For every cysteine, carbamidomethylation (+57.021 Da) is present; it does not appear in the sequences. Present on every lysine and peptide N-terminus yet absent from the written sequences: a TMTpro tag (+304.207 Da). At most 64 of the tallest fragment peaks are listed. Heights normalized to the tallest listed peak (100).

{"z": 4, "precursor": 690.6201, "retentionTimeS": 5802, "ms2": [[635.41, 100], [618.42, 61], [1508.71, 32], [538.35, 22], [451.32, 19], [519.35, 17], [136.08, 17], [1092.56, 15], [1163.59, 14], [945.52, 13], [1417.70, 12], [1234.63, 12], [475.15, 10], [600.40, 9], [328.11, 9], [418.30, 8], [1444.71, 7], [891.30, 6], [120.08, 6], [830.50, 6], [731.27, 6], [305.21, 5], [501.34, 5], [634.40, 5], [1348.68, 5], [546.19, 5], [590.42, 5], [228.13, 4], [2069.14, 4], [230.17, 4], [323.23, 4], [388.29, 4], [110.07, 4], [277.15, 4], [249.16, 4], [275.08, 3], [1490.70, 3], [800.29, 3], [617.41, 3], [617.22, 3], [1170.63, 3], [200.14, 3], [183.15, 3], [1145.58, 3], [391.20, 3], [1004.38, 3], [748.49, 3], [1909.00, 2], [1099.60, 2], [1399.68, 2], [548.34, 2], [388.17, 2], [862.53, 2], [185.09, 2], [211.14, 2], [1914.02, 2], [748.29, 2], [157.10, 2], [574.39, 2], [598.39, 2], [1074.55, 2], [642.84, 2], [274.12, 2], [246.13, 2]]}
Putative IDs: {"LTVPDDM[+15.9949]AANCIYLNIPSK": 0.99}
PTMs: oxidation on M7
Elemental formula: C109[13C]14H201N25[15N]4O37S2
Calculated monoisotopic mass: 2758.4531 Da
Cleavages seen: 15 of 18
Stretches of unproven order: P4-D5, I12-L14
Annotated peaks: 136.08 -> Imm-Y | 157.10 -> PS-CO internal | 183.15 -> IP-CO internal | 185.09 -> PS internal | 200.14 -> LN-CO internal | 211.14 -> IP internal | 228.13 -> LN internal | 246.13 -> CI-CO internal | 249.16 -> IY-CO internal | 274.12 -> CI internal | 275.08 -> NC internal | 277.15 -> IY internal | 305.21 -> intact tag | 328.11 -> PDD internal | 388.17 -> NCI internal | 391.20 -> YLN internal | 418.30 -> b1 | 451.32 -> y1 | 475.15 -> PDDM[+15.9949] internal | 501.34 -> b2-H2O | 519.35 -> b2 | 538.35 -> y2 | 546.19 -> PDDM[+15.9949]A internal | 590.42 -> a3 | 600.40 -> b3-H2O | 617.22 -> PDDM[+15.9949]AA internal | 618.42 -> b3 | 635.41 -> y3 | 748.49 -> y4 | 830.50 -> b5 | 862.53 -> y5 | 945.52 -> b6 | 1074.55 -> b7-H2O | 1092.56 -> b7 | 1099.60 -> b8-CH4SO | 1145.58 -> b8-H2O | 1163.59 -> b8 | 1170.63 -> b9-CH4SO | 1234.63 -> b9 | 1348.68 -> b10 | 1444.71 -> b11-CH4SO | 1490.70 -> b11-H2O | 1508.71 -> b11

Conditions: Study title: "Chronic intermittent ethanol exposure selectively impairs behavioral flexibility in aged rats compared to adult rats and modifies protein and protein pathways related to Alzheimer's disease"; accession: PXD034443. The sample comes from Rattus norvegicus. Recorded for this sample: material: hippocampus; time: young adult (8 weeks old at start); tmt mix: ethanol gavage and water gavage rats; fraction: 9. Cleaved with trypsin. Spectra from Q Exactive HF.